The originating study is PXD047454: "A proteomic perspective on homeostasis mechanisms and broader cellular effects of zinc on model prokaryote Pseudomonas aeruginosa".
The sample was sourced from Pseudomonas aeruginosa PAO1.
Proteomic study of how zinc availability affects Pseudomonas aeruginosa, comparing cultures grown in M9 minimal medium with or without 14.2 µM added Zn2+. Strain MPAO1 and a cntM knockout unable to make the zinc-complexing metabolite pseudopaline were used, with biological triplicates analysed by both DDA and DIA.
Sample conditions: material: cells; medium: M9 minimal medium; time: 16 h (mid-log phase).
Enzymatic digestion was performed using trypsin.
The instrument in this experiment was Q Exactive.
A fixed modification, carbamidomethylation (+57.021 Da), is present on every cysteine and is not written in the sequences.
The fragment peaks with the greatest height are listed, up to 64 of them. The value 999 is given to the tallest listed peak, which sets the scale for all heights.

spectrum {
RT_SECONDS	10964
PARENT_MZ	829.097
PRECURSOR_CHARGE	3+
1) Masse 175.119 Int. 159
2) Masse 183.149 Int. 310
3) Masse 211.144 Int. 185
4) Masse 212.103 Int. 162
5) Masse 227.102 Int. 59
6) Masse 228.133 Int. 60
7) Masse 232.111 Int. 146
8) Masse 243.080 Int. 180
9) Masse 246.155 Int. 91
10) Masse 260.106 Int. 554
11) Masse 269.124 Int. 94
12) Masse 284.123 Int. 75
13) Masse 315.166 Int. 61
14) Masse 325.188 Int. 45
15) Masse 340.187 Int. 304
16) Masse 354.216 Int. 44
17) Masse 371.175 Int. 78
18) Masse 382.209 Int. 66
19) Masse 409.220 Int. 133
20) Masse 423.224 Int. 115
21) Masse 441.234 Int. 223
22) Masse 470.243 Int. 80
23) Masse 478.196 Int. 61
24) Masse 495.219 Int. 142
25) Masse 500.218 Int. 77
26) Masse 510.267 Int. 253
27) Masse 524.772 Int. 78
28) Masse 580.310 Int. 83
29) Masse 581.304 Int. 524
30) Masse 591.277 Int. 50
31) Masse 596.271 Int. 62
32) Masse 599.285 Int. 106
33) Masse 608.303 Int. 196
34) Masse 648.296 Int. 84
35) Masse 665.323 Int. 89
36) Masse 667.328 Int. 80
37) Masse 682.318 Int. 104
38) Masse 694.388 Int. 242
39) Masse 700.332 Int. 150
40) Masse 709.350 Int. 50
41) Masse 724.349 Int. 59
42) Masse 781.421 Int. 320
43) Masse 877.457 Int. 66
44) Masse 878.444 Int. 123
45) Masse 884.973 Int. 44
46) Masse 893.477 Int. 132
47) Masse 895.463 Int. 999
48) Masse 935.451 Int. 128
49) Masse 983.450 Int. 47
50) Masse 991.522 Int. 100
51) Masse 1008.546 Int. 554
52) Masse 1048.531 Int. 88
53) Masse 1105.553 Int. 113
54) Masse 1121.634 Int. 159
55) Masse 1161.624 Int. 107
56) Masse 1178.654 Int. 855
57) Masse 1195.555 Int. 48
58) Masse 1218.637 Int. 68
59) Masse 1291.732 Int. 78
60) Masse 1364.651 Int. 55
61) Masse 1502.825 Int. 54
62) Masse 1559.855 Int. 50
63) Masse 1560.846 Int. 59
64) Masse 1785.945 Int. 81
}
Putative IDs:
  VCPIETPEGPNIGLINSLATYAR [99%]
Modifications: only the fixed ones
Monoisotopic mass: 2484.2683 Da
Intensity explained: 86%
From protein: DNA-directed RNA polymerase subunit beta (rpoB, Q51561)
Measured neutral mass: 2484.269 Da
Peak identities: 175.12 [y(1)]; 183.15 [internal PI-CO]; 211.14 [internal PI]; 212.10 [internal PN]; 227.10 [internal PE]; 228.13 [internal NI]; 232.11 [a(2)]; 246.16 [y(2)]; 260.11 [b(2)]; 269.12 [internal GPN]; 284.12 [internal PEG]; 315.17 [internal INS]; 325.19 [internal PNI]; 340.19 [internal PIE]; 371.18 [internal CPI]; 382.21 [y(7)-H2O++]; 409.22 [y(3)]; 441.23 [internal PIET]; 470.24 [b(4)]; 495.22 [internal PEGPN]; 500.22 [internal CPIE]; 510.27 [y(4)]; 581.30 [y(5)]; 599.29 [b(5)]; 608.30 [internal PEGPNI]; 667.33 [internal PIETPE]; 682.32 [b(6)-H2O]; 694.39 [y(6)]; 700.33 [b(6)]; 781.42 [y(7)]; 877.46 [y(8)-H2O]; 878.44 [y(8)-NH3]; 893.48 [y(17)++]; 895.46 [y(8)]; 983.45 [b(9)]; 991.52 [y(9)-NH3]; 1008.55 [y(9)]; 1121.63 [y(10)]; 1161.62 [y(11)-NH3]; 1178.65 [y(11)]; 1291.73 [y(12)]; 1364.65 [b(13)]; 1502.83 [y(14)]; 1559.86 [y(15)]; 1560.85 [y(15) 13C]; 1785.95 [y(17)]